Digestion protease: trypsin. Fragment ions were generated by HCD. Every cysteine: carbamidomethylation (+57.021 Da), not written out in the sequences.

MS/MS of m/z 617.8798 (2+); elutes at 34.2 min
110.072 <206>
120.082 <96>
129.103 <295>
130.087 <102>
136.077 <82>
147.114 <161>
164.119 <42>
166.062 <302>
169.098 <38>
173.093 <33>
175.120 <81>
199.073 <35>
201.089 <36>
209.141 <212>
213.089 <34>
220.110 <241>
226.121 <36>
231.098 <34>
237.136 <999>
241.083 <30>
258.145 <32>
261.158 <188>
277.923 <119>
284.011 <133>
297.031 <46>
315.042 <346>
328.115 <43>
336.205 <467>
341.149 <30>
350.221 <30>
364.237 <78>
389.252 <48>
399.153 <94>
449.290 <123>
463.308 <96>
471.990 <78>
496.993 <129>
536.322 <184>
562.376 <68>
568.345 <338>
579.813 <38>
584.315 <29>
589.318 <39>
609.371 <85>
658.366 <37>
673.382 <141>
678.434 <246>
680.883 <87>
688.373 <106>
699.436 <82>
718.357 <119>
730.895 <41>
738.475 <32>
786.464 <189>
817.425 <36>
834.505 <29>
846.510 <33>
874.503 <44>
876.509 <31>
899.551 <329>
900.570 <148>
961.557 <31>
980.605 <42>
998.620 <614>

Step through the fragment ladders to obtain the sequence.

The precursor, m/z 617.8798 with charge state 2+, has neutral mass 1233.745 Da.

Start at 19.018 (water plus a proton) and follow the y series from the C-terminus:
y1 147.114: +128.096 = K
y2 261.158: +114.044 = N
y3 389.252: +128.094 = K
y4 536.322: +147.070 = F
y5 673.382: +137.060 = H
y6 786.464: +113.082 = L/I
y7 899.551: +113.087 = L/I
y8 998.620: +99.069 = V
Subtracting the last y ion from MH+: 236.13 = a gap that fits H + V (order open)

The b series is read from the N-terminus and starts from a proton (1.007):
b2 237.136: +236.129 = a gap that fits H + V (order open)
b3 336.205: +99.069 = V
b4 449.290: +113.085 = L/I
b5 562.376: +113.086 = L/I
b6 699.436: +137.060 = H
b7 846.510: +147.074 = F
MH+ - H2O - last b ion: 370.23 = residues left unassigned

Result: [236.129]VLLHFKNK, incomplete where a mass is shown. Mass does not tell L from I, so L stands for either.

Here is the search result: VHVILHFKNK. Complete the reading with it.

VH accounts for the 236.129 gap (calc. 236.127).
Peptide mass: 1233.735 Da (calculated).

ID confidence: 99%
Annotation:
- 147.114: y1
- 261.158: y2
- 389.252: y3
- 536.322: y4
- 673.382: y5
- 786.464: y6
- 899.551: y7
- 998.620: y8
- 568.345: y9²⁺
- 237.136: b2
- 336.205: b3
- 449.290: b4
- 562.376: b5
- 699.436: b6
- 350.221: b6²⁺
- 846.510: b7
- 129.103: y1-H2O
- 130.087: y1-NH3
- 209.141: a2
- 609.371: prec-NH3²⁺
- 364.237: int ILH
- 463.308: int HVIL
- 110.072: H immonium
- 120.082: F immonium